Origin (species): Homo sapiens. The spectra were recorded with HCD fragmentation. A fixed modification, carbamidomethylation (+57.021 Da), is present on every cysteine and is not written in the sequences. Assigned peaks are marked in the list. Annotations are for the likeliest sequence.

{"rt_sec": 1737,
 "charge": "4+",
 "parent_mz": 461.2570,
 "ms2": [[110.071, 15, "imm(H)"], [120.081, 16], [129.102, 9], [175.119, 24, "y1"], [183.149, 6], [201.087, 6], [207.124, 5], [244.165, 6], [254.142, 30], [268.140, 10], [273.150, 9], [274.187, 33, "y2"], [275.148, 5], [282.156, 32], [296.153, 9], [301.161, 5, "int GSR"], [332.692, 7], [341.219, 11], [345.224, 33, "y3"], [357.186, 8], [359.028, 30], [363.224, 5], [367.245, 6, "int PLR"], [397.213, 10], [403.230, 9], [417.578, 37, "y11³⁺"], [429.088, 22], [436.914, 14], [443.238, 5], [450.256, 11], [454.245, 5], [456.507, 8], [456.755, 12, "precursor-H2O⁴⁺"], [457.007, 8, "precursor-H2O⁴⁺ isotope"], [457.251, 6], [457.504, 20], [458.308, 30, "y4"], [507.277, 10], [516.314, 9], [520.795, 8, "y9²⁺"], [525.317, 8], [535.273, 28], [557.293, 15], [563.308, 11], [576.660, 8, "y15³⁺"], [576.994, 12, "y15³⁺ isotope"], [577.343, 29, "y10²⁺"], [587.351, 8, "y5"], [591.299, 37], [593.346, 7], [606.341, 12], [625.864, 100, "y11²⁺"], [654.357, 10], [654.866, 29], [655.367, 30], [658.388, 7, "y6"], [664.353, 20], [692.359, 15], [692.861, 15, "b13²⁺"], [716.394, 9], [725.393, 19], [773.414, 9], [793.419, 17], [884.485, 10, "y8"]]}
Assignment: GGSRPHPLRPEAELAVR (prob. 99%)
Modifications: none | Calculated monoisotopic mass: 1841.0020 Da | Precursor error: -1.7 ppm | Matched intensity: 40% | Cleavages seen: 11 of 16 | Protein: BTB/POZ domain-containing protein KCTD17 (KCTD17, Q8N5Z5) | Organism: Homo sapiens | Neutral mass: 1840.999 Da | Order not shown by the fragments: S3-H6, P10-E11